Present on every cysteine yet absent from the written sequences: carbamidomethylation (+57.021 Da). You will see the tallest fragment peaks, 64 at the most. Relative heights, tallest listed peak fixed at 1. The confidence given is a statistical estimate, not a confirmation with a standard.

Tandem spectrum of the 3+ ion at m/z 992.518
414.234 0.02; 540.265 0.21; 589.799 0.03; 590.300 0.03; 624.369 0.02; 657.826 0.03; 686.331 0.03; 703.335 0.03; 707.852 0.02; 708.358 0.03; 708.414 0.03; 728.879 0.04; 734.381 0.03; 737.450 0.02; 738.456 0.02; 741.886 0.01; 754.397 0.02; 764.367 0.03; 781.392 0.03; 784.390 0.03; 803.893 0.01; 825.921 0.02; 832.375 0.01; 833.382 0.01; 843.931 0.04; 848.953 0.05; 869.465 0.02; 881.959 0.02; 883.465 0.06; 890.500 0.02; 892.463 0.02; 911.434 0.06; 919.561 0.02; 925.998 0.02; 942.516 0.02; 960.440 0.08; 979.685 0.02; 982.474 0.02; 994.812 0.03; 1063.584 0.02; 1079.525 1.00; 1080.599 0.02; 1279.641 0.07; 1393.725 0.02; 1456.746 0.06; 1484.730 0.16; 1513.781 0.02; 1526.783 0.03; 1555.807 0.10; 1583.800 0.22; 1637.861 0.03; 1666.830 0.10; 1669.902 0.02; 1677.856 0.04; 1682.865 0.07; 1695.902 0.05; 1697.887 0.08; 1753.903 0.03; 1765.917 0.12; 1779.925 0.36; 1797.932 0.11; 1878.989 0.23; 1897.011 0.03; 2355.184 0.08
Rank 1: GLAQDFAEQPIKDAVITVPAFFNQAER - 0.90
Elemental formula: C135H207N35O41
Monoisotopic mass: 2974.5189 Da
Intensity explained: 70%
Bonds covered: 12 of 26
Neutral mass: 2974.532 Da
Order not fixed by the main ion series: G1-A7, P10-K12, D13-A14, F22-R27
Peak labels:
414.234 0.02 <int(KDAV)>; 540.265 0.21 <y(9)++>; 589.799 0.03 <y(10)++>; 590.300 0.03 <y(10)++ 13C>; 624.369 0.02 <int(PIKDAV)>; 657.826 0.03 <unassigned>; 686.331 0.03 <unassigned>; 703.335 0.03 <b(7)+>; 707.852 0.02 <unassigned>; 708.358 0.03 <unassigned>; 708.414 0.03 <unassigned>; 728.879 0.04 <unassigned>; 734.381 0.03 <unassigned>; 737.450 0.02 <unassigned>; 738.456 0.02 <unassigned>; 741.886 0.01 <unassigned>; 754.397 0.02 <unassigned>; 764.367 0.03 <y(6)+>; 781.392 0.03 <unassigned>; 784.390 0.03 <unassigned>; 803.893 0.01 <unassigned>; 825.921 0.02 <unassigned>; 832.375 0.01 <b(8)+>; 833.382 0.01 <b(8)+ 13C>; 843.931 0.04 <unassigned>; 848.953 0.05 <b(16)++>; 869.465 0.02 <unassigned>; 881.959 0.02 <unassigned>; 883.465 0.06 <unassigned>; 890.500 0.02 <unassigned>; 892.463 0.02 <unassigned>; 911.434 0.06 <y(7)+>; 919.561 0.02 <unassigned>; 925.998 0.02 <unassigned>; 942.516 0.02 <unassigned>; 960.440 0.08 <b(9)+>; 979.685 0.02 <unassigned>; 982.474 0.02 <y(8)+>; 994.812 0.03 <unassigned>; 1063.584 0.02 <unassigned>; 1079.525 1.00 <y(9)+>; 1080.599 0.02 <unassigned>; 1279.641 0.07 <y(11)+>; 1393.725 0.02 <unassigned>; 1456.746 0.06 <a(14)+>; 1484.730 0.16 <b(14)+>; 1513.781 0.02 <unassigned>; 1526.783 0.03 <unassigned>; 1555.807 0.10 <a(15)+>; 1583.800 0.22 <b(15)+>; 1637.861 0.03 <unassigned>; 1666.830 0.10 <unassigned>; 1669.902 0.02 <unassigned>; 1677.856 0.04 <y(15)+>; 1682.865 0.07 <unassigned>; 1695.902 0.05 <unassigned>; 1697.887 0.08 <unassigned>; 1753.903 0.03 <unassigned>; 1765.917 0.12 <unassigned>; 1779.925 0.36 <b(17)-H2O+>; 1797.932 0.11 <b(17)+>; 1878.989 0.23 <b(18)-H2O+>; 1897.011 0.03 <b(18)+>; 2355.184 0.08 <unassigned>

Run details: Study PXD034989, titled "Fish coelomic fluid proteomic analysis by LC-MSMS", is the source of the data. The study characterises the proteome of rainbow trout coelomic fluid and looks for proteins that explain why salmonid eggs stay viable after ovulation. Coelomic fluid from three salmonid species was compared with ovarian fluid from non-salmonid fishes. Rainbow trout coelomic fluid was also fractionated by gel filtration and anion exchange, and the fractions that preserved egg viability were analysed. Protein digestion was performed with trypsin. Data were collected on timsTOF Pro.